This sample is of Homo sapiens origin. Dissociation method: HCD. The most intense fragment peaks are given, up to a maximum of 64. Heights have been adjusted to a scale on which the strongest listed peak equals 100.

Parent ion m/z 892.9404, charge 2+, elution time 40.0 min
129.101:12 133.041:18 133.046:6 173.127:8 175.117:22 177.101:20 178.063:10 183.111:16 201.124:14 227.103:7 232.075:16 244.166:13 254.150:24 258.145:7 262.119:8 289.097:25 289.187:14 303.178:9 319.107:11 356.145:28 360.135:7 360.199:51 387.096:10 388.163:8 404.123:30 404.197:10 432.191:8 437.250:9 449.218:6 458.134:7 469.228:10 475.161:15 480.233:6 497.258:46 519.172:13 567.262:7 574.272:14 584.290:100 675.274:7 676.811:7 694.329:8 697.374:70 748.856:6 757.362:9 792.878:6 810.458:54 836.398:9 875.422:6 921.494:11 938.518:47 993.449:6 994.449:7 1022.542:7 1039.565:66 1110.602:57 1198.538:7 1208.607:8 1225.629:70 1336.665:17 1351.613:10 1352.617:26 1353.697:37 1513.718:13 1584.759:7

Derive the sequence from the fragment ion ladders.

Given a precursor m/z of 892.9404 and a charge of 2+, the neutral mass equals 1783.866 Da.

From the C-terminus, the y series, with water plus one proton (19.018) as its origin:
y1 175.117: +156.099 = R
y2 303.178: +128.061 = Q
y3 360.199: +57.021 = G
y4 497.258: +137.059 = H
y5 584.290: +87.032 = S
y6 697.374: +113.084 = L/I
y7 810.458: +113.084 = L/I
y8 938.518: +128.060 = Q
y9 1039.565: +101.047 = T
y10 1110.602: +71.037 = A
y11 1225.629: +115.027 = D
y12 1353.697: +128.068 = Q
y13 1513.718: +160.021 = C(+57.02)
y14 1584.759: +71.041 = A
MH+ minus the last y ion: 200.11 = possibly L/I + S, or T + V (order not shown)

The b series goes from the N-terminus, and its starting value is a proton (1.007):
b2 201.124: +200.117 = possibly L/I + S, or T + V (order not shown)
b4 432.191: +231.067 = possibly A + C(+57.02) (order not shown)
b6 675.274: +243.083 = possibly D + Q, or E + N, or G + W (order not shown)

From these steps alone: [200.117 Da]AC[+57.0215]QDATQLLSHGQR. Read L as L or I.

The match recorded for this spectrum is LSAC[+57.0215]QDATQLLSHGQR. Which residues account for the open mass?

LS weighs 200.116, for the gap of 200.117.
Its calculated mass is 1783.864 Da, and the precursor gives 1783.866.

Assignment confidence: high
Identified fragments: 175.117: y1, 303.178: y2, 360.199: y3, 497.258: y4, 584.290: y5, 697.374: y6, 810.458: y7, 938.518: y8, 1039.565: y9, 1110.602: y10, 1225.629: y11, 1353.697: y12, 1513.718: y13, 757.362: y13(2+), 1584.759: y14, 792.878: y14(2+), 836.398: y15(2+), 201.124: b2, 432.191: b4, 675.274: b6, 480.233: y4-NH3, 567.262: y5-NH3, 921.494: y8-NH3, 1022.542: y9-NH3, 1208.607: y11-NH3, 1336.665: y12-NH3, 748.856: y13-NH3(2+), 183.111: b2-H2O, 254.150: b3-H2O, 173.127: a2, 244.166: a3, 404.197: a4, 232.075: internal AC[+57.0215], 289.097: internal C[+57.0215]Q, 319.107: internal SAC[+57.0215], 360.135: internal AC[+57.0215]Q, 404.123: internal C[+57.0215]QD, 475.161: internal AC[+57.0215]QD, 133.041: immonium C(cam)